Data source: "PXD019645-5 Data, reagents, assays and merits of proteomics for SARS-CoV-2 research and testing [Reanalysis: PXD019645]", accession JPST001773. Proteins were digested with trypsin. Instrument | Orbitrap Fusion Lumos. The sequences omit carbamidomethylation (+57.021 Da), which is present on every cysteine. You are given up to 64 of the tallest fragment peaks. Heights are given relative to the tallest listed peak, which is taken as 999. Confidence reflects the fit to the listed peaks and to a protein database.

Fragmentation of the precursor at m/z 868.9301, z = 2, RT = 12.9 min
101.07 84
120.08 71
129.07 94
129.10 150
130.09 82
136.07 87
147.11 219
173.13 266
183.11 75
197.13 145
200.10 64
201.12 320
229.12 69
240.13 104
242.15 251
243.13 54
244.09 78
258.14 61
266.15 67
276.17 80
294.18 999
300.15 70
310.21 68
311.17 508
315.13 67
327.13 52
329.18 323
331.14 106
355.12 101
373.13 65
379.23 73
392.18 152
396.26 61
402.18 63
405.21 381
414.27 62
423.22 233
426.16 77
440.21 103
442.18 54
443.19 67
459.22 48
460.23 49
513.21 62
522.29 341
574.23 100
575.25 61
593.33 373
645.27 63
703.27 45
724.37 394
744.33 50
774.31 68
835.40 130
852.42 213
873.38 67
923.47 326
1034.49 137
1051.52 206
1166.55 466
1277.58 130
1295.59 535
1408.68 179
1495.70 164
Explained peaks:
- y1, 147.11
- y2, 294.18
- y3, 423.22
- y4, 522.29
- y5, 593.33
- y6, 724.37
- y7, 852.42
- y8, 923.47
- y9, 1051.52
- y10, 1166.55
- y11, 1295.59
- y12, 1408.68
- y13, 1495.70
- b2, 129.07
- b3, 242.15
- b4, 329.18
- y1-H2O, 129.10
- y1-NH3, 130.09
- y2-H2O, 276.17
- y3-H2O, 405.21
- y7-NH3, 835.40
- y9-NH3, 1034.49
- y11-H2O, 1277.58
- b4-H2O, 311.17
- a2, 101.07
- int LS-CO, 173.13
- int LS-H2O, 183.11
- int QA, 200.10
- int LS, 201.12
- int VE, 229.12
- int LE, 243.13
- int DQ, 244.09
- int AVE, 300.15
- int DQA, 315.13
- int AQM, 331.14
- int EDQ-H2O, 355.12
- int EDQ, 373.13
- int AQMA, 402.18
- int DQAQ, 443.19
- imm F, 120.08
Putative IDs:
* GALSLEDQAQMAVEFK [very strong, 99%]
Modifications: none | Molecular formula: C75H121N19O26S | Calculated monoisotopic mass: 1735.8451 Da | Precursor error: +0.3 ppm | Explained intensity: 83% | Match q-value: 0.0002